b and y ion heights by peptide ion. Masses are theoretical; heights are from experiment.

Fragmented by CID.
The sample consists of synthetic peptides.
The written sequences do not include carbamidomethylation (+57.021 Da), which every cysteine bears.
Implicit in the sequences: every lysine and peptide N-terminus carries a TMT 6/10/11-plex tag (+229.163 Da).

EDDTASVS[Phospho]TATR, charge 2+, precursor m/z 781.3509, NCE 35
276.167[8.0] y(2)
347.204[7.0] y(3)
359.213[7.0] b(1)
401.179[3.0] y(7)(2+)
448.251[33.0] y(4)
474.240[44.0] b(2)
487.221[2.0] y(9)(2+)
544.735[3.0] y(10)(2+)
589.267[100.0] b(3)
602.248[1.0] y(11)(2+)
615.250[11.0] y(5)
690.314[15.0] b(4)
714.318[17.0] y(6)
761.352[26.0] b(5)
801.350[10.0] y(7)
848.383[9.0] b(6)
872.387[6.0] y(8)
947.452[14.0] b(7)
973.435[42.0] y(9)
1088.462[14.0] y(10)
1114.450[1.0] b(8)
1203.489[6.0] y(11)
1215.498[1.0] b(9)
1286.535[2.0] b(10)
1387.583[6.0] b(11)

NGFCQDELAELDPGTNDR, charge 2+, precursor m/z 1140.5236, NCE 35
548.303[2.0] b(3)
659.311[100.0] y(6)
708.334[1.0] b(4)
774.338[2.0] y(7)
836.392[2.0] b(5)
887.422[2.0] y(8)
951.419[17.0] b(6)
1016.464[3.0] y(9)
1080.462[7.0] b(7)
1087.501[6.0] y(10)
1193.546[7.0] b(8)
1200.585[2.0] y(11)
1264.583[6.0] b(9)
1329.628[7.0] y(12)
1393.625[8.0] b(10)
1506.710[5.0] b(11)
1621.737[92.0] b(12)

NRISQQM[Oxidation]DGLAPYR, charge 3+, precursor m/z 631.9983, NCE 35
435.235[14.3] y(3)
506.272[14.3] y(4)
609.809[42.8] b(8)(2+)
676.378[100.0] y(6)
694.861[14.3] b(10)(2+)
730.380[42.8] b(11)(2+)
791.405[14.3] y(7)
828.489[14.3] b(5)
860.438[14.3] b(13)(2+)

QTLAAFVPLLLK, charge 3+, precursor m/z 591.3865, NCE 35
376.276[100.0] y(1)
406.794[49.0] y(5)(2+)
456.328[12.0] y(6)(2+)
459.276[4.0] b(2)
489.360[32.0] y(2)
565.381[12.0] y(8)(2+)
572.361[8.0] b(3)
602.444[7.0] y(3)
643.398[37.0] b(4)
707.965[2.0] y(11)(2+)
714.435[3.0] b(5)
715.528[1.0] y(4)
812.581[18.0] y(5)
861.503[5.0] b(6)
960.572[20.0] b(7)

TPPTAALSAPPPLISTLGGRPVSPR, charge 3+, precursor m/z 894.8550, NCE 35
331.218[9.0] b(1)
359.204[2.0] y(3)
520.304[1.0] y(10)(2+)
555.325[4.0] y(5)
563.820[2.0] y(11)(2+)
620.362[2.0] y(12)(2+)
626.371[4.0] b(4)
697.408[4.0] b(5)
725.430[3.0] y(14)(2+)
768.445[5.0] y(7)
773.957[2.0] y(15)(2+)
822.482[46.0] y(16)(2+)
825.469[1.0] y(8)
858.002[7.0] y(17)(2+)
881.529[3.0] b(7)
901.518[11.0] y(18)(2+)
938.553[4.0] y(9)
958.059[15.0] y(19)(2+)
968.561[4.0] b(8)
993.578[15.0] y(20)(2+)
1029.097[8.0] y(21)(2+)
1039.599[7.0] y(10)
1064.620[3.0] b(20)(2+)
1079.621[4.0] y(22)(2+)
1128.147[9.0] y(23)(2+)
1136.651[1.0] b(10)
1162.681[3.0] b(22)(2+)
1176.674[100.0] y(24)(2+)
1206.197[2.0] b(23)(2+)
1254.723[3.0] b(24)(2+)
1643.957[1.0] y(16)